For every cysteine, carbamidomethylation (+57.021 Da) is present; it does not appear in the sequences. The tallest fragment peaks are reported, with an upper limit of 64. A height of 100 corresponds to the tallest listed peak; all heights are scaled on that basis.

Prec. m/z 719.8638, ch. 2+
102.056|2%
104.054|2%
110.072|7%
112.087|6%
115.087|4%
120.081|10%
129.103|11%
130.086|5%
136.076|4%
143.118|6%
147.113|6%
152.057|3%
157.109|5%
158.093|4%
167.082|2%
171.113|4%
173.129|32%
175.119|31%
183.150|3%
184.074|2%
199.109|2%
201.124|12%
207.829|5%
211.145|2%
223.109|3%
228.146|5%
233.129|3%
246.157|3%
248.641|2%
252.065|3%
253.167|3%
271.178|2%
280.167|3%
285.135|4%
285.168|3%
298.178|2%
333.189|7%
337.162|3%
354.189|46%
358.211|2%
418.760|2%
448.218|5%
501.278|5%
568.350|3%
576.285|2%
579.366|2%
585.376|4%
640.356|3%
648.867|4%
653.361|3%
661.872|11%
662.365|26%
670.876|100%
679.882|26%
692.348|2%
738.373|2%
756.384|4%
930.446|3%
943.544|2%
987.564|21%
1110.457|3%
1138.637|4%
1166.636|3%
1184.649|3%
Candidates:
  RAGS(ph)PFGTPLSIR	very strong
PTMs: phosphorylation on S4; Error: +0.1 ppm; Share of listed intensity explained: 61%; Bonds covered: 5 of 12; From protein: Uncharacterized protein (NCU04059, Q7RZF8); Position in protein: 386-398
What each peak is: {"112.087": "R-NH3 immonium", "120.081": "F immonium", "157.109": "y(1)-H2O", "158.093": "y(1)-NH3", "171.113": "int. TP-CO", "173.129": "int. LS-CO", "175.119": "y(1)", "183.150": "int. PL-CO", "199.109": "int. TP", "201.124": "int. LS", "211.145": "int. PL", "228.146": "b(2)", "271.178": "y(2)-NH3", "280.167": "int. PLS-H2O", "285.168": "b(3)", "298.178": "int. PLS", "354.189": "b(4)-H3PO4", "358.211": "y(3)-NH3", "568.350": "y(5)-NH3", "585.376": "y(5)", "670.876": "precursor-H3PO4^2", "756.384": "b(8)-H3PO4", "987.564": "y(9)", "1166.636": "b(12)-H3PO4", "1184.649": "y(12)-H3PO4"}

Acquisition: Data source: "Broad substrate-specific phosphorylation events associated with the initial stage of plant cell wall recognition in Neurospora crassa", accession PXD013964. Species sampled: Neurospora crassa. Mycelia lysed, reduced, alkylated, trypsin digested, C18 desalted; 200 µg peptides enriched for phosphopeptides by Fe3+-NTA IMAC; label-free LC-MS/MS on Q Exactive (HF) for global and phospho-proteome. Cleavage enzyme: trypsin.